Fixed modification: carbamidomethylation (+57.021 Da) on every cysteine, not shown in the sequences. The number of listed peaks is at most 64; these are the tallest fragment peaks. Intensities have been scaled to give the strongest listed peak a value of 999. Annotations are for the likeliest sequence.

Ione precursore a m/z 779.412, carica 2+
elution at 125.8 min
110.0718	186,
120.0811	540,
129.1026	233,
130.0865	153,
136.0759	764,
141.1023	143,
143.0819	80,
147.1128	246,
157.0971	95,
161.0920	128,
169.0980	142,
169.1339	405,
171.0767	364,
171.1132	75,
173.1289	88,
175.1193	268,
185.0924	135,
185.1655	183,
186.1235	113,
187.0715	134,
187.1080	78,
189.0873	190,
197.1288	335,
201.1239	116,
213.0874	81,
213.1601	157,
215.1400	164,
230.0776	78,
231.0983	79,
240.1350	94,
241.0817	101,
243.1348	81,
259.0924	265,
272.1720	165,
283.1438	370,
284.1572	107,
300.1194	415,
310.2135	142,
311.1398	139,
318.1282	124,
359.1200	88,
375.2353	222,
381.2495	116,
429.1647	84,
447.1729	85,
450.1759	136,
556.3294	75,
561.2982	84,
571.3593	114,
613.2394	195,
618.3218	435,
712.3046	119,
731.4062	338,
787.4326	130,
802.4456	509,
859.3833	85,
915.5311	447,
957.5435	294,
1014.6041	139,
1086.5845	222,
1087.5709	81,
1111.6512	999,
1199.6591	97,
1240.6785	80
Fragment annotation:
175.12	y1 +R
375.24	y3 +IS
561.30	y5 +AD
618.32	y6 +G
731.41	y7 +L
802.45	y8 +A
915.53	y9 +L
1014.60	y10 +V
1111.65	y11 +P
556.33	y11^2+
1240.68	y12 +E
189.09	b2 +ST
318.13	b3 +E
447.17	b4 +E
171.08	b2-H2O
300.12	b3-H2O
429.16	b4-H2O
161.09	a2
310.21	int PVL
381.25	int PVLA
Shortlist:
- STEEPVLALGADISR (prob. 99%)
Chemical formula: C66H112N18O25; Calculated mass: 1556.8046 Da; Explained intensity: 41%; Backbone bonds with an ion: 11 of 14; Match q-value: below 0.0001; Protein: Pre-RNA processing 21 (prp-21, G5ECL3); Residues: 388-402; Protein's organism: Caenorhabditis elegans
Apparently also in the isolation window: GDGEIEGLTDSVLPR (2+), giving b3 230.08, y2 272.17, b4 359.12, y5 571.36, y7 787.43, y9 957.54, y10 1086.58, y11 1199.66

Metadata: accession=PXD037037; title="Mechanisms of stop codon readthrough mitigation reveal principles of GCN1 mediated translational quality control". The study covers Caenorhabditis elegans and Homo sapiens. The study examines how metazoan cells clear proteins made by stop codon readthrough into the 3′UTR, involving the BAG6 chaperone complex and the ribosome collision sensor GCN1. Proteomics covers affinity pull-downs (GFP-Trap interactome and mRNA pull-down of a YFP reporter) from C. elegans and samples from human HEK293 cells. Proteins were digested with trypsin. Fragmentation was carried out by HCD, with Q Exactive HF as the instrument.